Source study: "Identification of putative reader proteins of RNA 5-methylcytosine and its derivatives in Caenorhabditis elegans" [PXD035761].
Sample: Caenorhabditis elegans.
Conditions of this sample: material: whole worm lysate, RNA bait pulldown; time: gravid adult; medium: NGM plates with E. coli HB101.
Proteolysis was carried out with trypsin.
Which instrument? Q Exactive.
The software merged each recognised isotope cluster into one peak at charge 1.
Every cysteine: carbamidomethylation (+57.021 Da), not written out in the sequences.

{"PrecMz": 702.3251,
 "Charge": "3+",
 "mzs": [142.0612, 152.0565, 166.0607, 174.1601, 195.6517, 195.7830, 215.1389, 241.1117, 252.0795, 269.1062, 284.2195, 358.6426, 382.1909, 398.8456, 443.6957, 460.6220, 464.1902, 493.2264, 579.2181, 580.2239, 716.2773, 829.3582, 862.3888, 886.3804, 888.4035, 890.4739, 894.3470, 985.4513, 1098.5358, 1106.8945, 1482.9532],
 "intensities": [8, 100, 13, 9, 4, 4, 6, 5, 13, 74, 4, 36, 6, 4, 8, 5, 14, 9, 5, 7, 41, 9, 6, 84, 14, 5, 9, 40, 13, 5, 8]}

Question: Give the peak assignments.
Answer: {"y3 +CER": 464.19, "y4 +D": 579.22, "y5 +H": 716.28, "y5(2+)": 358.64, "y6 +I": 829.36, "y7 +G": 886.38, "y7(2+)": 443.70, "y8 +V": 985.45, "y8(2+)": 493.23, "y9 +L": 1098.54, "y14(2+)": 862.39, "b2 +MH": 269.11, "b3 +L": 382.19, "b7": 894.35, "a2": 241.11}

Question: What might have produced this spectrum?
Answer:
1. MHLM(ox)DYSLLVGIHDCER (confidence 99%)

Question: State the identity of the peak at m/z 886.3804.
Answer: m/z 886.3804 is labelled y7, which refers to the last 7 residues (GIHDCER), charge 1+.

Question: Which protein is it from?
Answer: 1-phosphatidylinositol-5-phosphate 4-kinase (ppk-2, Q9BL73), residues 266 to 282.

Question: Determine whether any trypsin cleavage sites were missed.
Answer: No, none.

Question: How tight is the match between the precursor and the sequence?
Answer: The expected m/z is 702.3253, making the error -0.3 ppm.